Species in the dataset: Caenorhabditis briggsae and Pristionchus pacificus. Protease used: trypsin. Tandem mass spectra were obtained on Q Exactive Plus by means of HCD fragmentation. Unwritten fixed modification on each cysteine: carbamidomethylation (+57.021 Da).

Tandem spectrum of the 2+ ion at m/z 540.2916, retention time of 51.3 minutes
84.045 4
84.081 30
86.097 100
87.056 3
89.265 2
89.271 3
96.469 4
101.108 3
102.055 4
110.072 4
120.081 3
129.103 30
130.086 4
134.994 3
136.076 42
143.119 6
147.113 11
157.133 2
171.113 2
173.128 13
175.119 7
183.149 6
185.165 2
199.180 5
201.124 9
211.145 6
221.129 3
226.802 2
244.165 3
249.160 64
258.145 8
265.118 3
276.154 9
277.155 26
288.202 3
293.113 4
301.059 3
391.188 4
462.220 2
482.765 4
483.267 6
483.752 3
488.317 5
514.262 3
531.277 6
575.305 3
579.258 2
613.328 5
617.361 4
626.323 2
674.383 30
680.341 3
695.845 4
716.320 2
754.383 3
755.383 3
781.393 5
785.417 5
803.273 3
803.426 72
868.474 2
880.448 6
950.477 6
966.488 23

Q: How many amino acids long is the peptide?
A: 9 amino acid residues.

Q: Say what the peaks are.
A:
175.119: y1 +R
288.202: y2 +I
488.317: y4 +TV
617.361: y5 +E
674.383: y6 +G
803.426: y7 +E
966.488: y8 +Y
483.752: y8++
277.155: b2 +IY
785.417: y7-H2O
249.160: a2
173.128: int TV-CO
201.124: int TV
265.118: int YE-CO
293.113: int YE
84.045: imm. E-H2O
86.097: imm. L/I
102.055: imm. E
136.076: imm. Y

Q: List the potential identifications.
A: IYEGETVIR - confident, 99%
Further peaks fit a co-eluting peptide: ERVEVINQAESSVHDTESK/4 at m/z 540.02, with y1 147.113, b4 514.262, y5 579.258, b5 613.328, y6 716.320